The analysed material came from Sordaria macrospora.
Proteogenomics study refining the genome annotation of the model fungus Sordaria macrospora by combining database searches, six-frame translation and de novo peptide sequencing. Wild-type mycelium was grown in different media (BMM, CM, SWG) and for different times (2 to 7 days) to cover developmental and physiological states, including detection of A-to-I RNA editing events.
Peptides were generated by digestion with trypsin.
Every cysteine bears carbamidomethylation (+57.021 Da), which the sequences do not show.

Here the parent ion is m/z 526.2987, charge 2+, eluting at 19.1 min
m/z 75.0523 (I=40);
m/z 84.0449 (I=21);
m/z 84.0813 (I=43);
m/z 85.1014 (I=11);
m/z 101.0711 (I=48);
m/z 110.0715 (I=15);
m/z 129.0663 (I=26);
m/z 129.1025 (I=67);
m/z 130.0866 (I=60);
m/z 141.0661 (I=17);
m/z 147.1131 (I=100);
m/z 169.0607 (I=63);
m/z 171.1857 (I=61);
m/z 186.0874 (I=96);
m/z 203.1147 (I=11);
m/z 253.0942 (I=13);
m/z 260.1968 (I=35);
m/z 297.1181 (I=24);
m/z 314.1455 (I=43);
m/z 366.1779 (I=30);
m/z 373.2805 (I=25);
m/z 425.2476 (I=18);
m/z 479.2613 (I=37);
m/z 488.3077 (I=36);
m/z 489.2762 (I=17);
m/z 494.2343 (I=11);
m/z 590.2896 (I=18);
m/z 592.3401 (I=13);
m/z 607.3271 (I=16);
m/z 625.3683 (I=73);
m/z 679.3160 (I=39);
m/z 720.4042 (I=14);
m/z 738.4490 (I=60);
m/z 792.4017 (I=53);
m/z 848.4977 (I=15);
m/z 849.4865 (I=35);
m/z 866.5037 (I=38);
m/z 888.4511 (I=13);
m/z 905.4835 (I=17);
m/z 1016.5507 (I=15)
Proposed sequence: GQQLHDILK
Probability correct: 99%
Competing matches: none close
Mods: none | Theoretical neutral mass: 1050.5822 Da | Cleavages seen: 7 of 8 | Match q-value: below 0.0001 | Measured neutral mass: 1050.583 Da | Stretches of unproven order: G1-Q2
Ions assigned:
mz,ion
147.1131,y1
186.0874,b2
625.3683,y5
129.1025,y1-H2O
169.0607,b2-NH3
130.0866,y1-NH3
738.4490,y6
792.4017,b7
101.0711,immonium Q
84.0813,immonium K-NH3
314.1455,b3
679.3160,b6
866.5037,y7
479.2613,int. LHDI
488.3077,y4
849.4865,y7-NH3
260.1968,y2
366.1779,int. LHD
373.2805,y3
297.1181,b3-NH3
84.0449,immonium Q-NH3
425.2476,y7-NH3^2
489.2762,y8-NH3^2
905.4835,b8
110.0715,immonium H
848.4977,y7-H2O
253.0942,int. HD
888.4511,b8-NH3
494.2343,int. QLHD